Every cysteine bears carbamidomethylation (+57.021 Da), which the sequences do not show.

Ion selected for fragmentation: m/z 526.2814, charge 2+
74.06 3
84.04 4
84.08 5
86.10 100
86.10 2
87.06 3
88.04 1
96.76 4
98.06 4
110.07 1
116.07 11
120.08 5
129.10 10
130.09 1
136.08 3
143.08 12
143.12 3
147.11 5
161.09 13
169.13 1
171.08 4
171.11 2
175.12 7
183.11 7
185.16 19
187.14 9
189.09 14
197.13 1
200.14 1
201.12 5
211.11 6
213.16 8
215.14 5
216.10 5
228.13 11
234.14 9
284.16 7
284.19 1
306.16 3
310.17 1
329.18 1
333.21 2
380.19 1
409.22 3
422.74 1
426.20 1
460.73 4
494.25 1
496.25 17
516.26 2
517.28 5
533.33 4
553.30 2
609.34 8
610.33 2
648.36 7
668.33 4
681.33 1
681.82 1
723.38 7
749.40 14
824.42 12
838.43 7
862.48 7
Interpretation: LNTNISSFR, probability 99%
Molecular formula: C45H74N14O15
Precursor error: +2.3 ppm
Bond coverage: 6 of 8
Observed mass: 1050.548 Da
Order not shown by the fragments: L1-N2, S7-F8
Peak annotations:
74.06 3 imm. T
84.04 4 ?
84.08 5 ?
86.10 100 imm. L/I
86.10 2 ?
87.06 3 imm. N
88.04 1 ?
96.76 4 ?
98.06 4 ?
110.07 1 ?
116.07 11 ?
120.08 5 imm. F
129.10 10 ?
130.09 1 ?
136.08 3 ?
143.08 12 ?
143.12 3 ?
147.11 5 ?
161.09 13 ?
169.13 1 ?
171.08 4 ?
171.11 2 ?
175.12 7 y1+
183.11 7 IS-H2O internal
185.16 19 ?
187.14 9 ?
189.09 14 ?
197.13 1 ?
200.14 1 a2+
201.12 5 IS internal
211.11 6 b2-NH3+
213.16 8 ?
215.14 5 ?
216.10 5 NT internal
228.13 11 b2+
234.14 9 ?
284.16 7 ?
284.19 1 ?
306.16 3 ?
310.17 1 ?
329.18 1 b3+
333.21 2 ?
380.19 1 ?
409.22 3 y3+
422.74 1 ?
426.20 1 b4-NH3+
460.73 4 y8-H2O++
494.25 1 ?
496.25 17 y4+
516.26 2 ?
517.28 5 precursor-H2O++
533.33 4 ?
553.30 2 ?
609.34 8 y5+
610.33 2 ?
648.36 7 ?
668.33 4 ?
681.33 1 ?
681.82 1 ?
723.38 7 y6+
749.40 14 ?
824.42 12 y7+
838.43 7 ?
862.48 7 ?
Likely co-fragmented peptide: STLTDSLVSK (2+), giving y1+ 147.11, b2+ 189.09, y2+ 234.14, y3+ 333.21, y5+ 533.33, y6+ 648.36, y7+ 749.40, y8+ 862.48

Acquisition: Species sampled: Trichoplax sp. H2. Sample details: material: whole animals. The digesting enzyme was trypsin. Peptides were fragmented with HCD and the spectra were recorded on Q Exactive.